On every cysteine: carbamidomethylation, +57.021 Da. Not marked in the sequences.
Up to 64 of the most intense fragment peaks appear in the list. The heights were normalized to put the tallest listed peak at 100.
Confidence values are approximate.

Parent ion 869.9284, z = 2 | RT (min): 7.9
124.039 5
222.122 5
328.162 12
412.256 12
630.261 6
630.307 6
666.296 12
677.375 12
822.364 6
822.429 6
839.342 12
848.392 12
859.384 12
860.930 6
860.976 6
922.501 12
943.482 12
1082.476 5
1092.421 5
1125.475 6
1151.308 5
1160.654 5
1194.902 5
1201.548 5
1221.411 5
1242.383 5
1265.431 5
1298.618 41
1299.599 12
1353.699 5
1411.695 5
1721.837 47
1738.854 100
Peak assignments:
y5	677.375
y7	943.482
y9	1201.548
y10	1298.618
y11	1411.695
b3	328.162
prec-H2O++	860.930
prec	1738.854
Rank 1: QAQLPEEEHKYNPR
ID confidence: 90%
PTMs: none | Elemental formula: C75H115N23O25 | Share of listed intensity explained: 47% | Bonds covered: 5 of 13 | Measured neutral mass: 1737.842 Da | Stretches of unproven order: Q1-Q3, E8-H9, K10-R14

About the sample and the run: Cleaved with trypsin. The instrument was TripleTOF 6600+.